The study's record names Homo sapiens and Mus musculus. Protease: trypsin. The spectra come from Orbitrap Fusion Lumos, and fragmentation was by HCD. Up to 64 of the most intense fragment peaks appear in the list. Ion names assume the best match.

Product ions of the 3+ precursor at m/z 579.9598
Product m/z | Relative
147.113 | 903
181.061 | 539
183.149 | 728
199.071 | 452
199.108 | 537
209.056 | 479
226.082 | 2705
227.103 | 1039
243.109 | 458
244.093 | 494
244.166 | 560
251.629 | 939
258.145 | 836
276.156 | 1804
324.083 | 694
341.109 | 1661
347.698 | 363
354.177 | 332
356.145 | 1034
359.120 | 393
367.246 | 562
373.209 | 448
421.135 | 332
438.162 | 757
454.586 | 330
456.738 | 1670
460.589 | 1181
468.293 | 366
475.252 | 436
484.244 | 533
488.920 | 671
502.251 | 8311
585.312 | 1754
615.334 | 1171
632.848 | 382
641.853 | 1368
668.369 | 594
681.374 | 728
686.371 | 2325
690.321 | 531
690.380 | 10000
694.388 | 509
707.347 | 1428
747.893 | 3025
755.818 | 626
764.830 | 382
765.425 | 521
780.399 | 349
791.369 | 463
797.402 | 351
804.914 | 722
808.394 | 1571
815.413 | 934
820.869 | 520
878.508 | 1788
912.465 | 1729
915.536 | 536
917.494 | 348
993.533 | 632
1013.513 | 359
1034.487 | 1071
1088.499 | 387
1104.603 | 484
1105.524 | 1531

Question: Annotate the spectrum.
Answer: y(12)++ = 690.380 | y(4) = 502.251 | y(13)++ = 747.893 | b(2)-H2O = 226.082 | y(6) = 686.371 | y(2) = 276.156 | y(10)++ = 585.312 | y(8) = 912.465 | y(8)++ = 456.738 | b(3)-H2O = 341.109 | b(7)-H2O = 808.394 | b(10)-H2O = 1105.524 | b(6)-H2O = 707.347 | y(11)++ = 641.853 | y(12)+++ = 460.589 | y(5) = 615.334 | b(9)-H2O = 1034.487 | PE internal = 227.103 | PEE internal = 356.145 | y(4)++ = 251.629 | y(7) = 815.413 | y(1) = 147.113 | y(2)-H2O = 258.145 | b(4)-H2O = 438.162 | y(12)-H2O++ = 681.374 | y(14)++ = 804.914 | PLR internal = 367.246 | TP internal = 199.108 | y(4)-H2O = 484.244 | PLRTPE internal = 694.388 | b(2) = 244.093 | b(3) = 359.120 | y(11)-H2O++ = 632.848 | PLRT internal = 468.293 | y(9) = 1013.513 | y(7)-H2O = 797.402 | b(6)-H2O++ = 354.177

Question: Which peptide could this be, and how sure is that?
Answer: ENDPLRTPEALPEEK
Chance of being right: 0.99
Lower-ranked matches: none